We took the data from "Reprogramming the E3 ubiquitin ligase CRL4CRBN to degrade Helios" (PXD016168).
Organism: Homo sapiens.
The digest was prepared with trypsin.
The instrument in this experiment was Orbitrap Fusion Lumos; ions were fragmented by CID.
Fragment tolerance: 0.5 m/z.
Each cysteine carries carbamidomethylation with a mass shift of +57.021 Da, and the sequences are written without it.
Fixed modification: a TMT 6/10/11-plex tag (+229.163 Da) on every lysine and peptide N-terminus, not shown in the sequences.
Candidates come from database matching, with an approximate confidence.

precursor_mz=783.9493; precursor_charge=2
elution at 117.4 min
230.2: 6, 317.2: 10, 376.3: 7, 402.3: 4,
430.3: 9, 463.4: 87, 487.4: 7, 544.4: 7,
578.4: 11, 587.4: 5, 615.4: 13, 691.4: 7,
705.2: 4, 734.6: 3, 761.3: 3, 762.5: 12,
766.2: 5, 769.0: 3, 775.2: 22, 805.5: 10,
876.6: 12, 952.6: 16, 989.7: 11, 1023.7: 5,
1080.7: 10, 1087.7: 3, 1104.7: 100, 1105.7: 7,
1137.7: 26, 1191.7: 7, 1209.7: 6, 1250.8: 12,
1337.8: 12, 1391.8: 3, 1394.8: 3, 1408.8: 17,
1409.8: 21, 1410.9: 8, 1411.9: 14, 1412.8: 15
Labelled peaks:
y1 +K 376.3
y2 +S 463.4
y3 +D 578.4
y4 +L 691.4
y5 +N 805.5
y6 +F 952.6
y7 +A 1023.7
y8 +G 1080.7
y9 +G 1137.7
y10 +L 1250.8
b1 +S 317.2
b2 +L 430.3
b3 +G 487.4
b4 +G 544.4
b5 +A 615.4
b6 +F 762.5
b7 +N 876.6
b8 +L 989.7
b9 +D 1104.7
b10 +S 1191.7
b9-17 1087.7
a2 402.3
a5 587.4
a6 734.6
parent-18^2 775.2
b9 isotope 1105.7
Peptide: SLGGAFNLDSK
Est. probability: 0.99
Modified residues: only the fixed ones; Theoretical neutral mass: 1565.8819 Da; Mass error: +1.4 ppm; Share of listed intensity explained: 78%; Protein: Cap-specific mRNA (nucleoside-2'-O-)-methyltransferase 2 (CMTR2, Q8IYT2); Protein positions: 526-536; Neutral mass: 1565.884 Da; Residues whose order the peaks leave open: none